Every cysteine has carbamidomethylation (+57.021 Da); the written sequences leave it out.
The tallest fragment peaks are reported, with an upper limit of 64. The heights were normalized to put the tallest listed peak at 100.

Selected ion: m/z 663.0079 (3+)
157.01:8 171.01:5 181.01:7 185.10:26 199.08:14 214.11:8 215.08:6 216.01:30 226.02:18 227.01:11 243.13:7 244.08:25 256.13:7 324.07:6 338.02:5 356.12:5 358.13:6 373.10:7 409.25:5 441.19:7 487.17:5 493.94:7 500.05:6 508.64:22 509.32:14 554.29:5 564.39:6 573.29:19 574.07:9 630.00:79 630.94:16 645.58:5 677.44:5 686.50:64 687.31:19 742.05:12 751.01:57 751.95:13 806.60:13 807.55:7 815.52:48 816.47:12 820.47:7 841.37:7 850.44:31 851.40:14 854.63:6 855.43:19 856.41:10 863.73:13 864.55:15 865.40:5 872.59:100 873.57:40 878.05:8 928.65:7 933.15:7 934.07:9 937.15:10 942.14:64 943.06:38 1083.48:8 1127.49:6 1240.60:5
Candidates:
#1 NENEEILER(+10.01)PAQLANAR(+10.01) 99%
Elemental formula: C69[13C]12H135N19[15N]8O30 | Monoisotopic mass: 1986.0034 Da | Intensity explained: 57% | Backbone bonds with an ion: 13 of 16 | Protein: LIM domain and actin-binding protein 1 (LIMA1, Q9UHB6) | Position in protein: 469-485 | Order taken from the database: P10-Q12, A14-N15
Identified fragments: [(872.59, "y15^2"), (630.00, "y11^2"), (686.50, "y12^2"), (751.01, "y13^2"), (815.52, "y14^2"), (850.44, "y8"), (216.01, "a2"), (185.10, "y1"), (244.08, "b2"), (508.64, "y9^2"), (573.29, "y10^2"), (226.02, "b2-H2O"), (851.40, "y8 M+1"), (863.73, "y15-H2O^2"), (806.60, "y14-H2O^2"), (742.05, "y13-H2O^2"), (937.15, "y16^2"), (441.19, "y4"), (256.13, "y2"), (358.13, "b3"), (564.39, "y10-H2O^2"), (554.29, "y5"), (677.44, "y12-H2O^2"), (487.17, "b4")]

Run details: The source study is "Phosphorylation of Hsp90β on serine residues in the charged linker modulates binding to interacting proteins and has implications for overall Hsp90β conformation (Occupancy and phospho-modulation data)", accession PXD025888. The sample analysed here came from Homo sapiens. Source instrument: Orbitrap Fusion. Fragment tolerance: 0.5 m/z.